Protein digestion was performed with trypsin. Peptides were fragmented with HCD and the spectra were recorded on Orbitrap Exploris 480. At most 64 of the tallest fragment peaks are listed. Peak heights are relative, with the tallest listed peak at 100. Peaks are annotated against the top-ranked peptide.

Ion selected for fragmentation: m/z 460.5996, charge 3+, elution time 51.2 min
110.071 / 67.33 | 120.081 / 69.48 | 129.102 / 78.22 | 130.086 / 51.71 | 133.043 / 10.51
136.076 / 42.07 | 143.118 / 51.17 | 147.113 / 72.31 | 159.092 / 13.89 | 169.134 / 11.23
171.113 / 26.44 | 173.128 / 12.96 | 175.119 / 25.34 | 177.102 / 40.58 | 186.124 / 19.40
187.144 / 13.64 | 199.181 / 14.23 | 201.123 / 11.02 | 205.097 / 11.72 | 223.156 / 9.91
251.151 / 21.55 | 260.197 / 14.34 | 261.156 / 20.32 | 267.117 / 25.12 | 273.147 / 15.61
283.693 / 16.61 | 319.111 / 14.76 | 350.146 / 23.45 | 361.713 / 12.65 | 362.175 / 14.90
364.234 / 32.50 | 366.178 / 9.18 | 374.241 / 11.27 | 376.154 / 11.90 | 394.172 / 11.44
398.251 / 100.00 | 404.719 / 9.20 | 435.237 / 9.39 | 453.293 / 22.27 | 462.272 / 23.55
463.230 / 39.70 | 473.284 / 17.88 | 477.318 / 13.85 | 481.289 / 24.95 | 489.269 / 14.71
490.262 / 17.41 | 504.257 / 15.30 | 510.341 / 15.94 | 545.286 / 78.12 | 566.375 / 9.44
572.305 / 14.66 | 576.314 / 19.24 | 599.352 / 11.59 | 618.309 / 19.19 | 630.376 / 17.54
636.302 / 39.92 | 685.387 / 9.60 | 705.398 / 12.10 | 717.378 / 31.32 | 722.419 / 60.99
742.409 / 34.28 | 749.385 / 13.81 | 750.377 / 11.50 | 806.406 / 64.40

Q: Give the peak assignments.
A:
| m/z | ion |
|---|---|
| 147.11 | y1 |
| 260.20 | y2 |
| 187.14 | y3++ |
| 510.34 | y4 |
| 722.42 | y6 |
| 361.71 | y6++ |
| 398.25 | b4 |
| 545.29 | b5 |
| 273.15 | b5++ |
| 504.26 | b9++ |
| 129.10 | y1-H2O |
| 130.09 | y1-NH3 |
| 705.40 | y6-NH3 |
| 481.29 | b5-CH4SO |
| 350.15 | PDH internal |
| 364.23 | HLI internal |
| 366.18 | DHL internal |
| 463.23 | IPDH internal |
| 576.31 | PDHLI internal |
| 110.07 | imm H |

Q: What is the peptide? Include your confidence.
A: RIGAM(+15.99)IPDHLIK
Chance of being right: 99%
Next best: none in contention
Apparently also in the isolation window: LGIM(+15.99)DINK, 2+, precursor 460.25. Ions: b2 171.11, y2 261.16, y3 374.24, y4 489.27, y5 636.30, y6 749.39, y7 806.41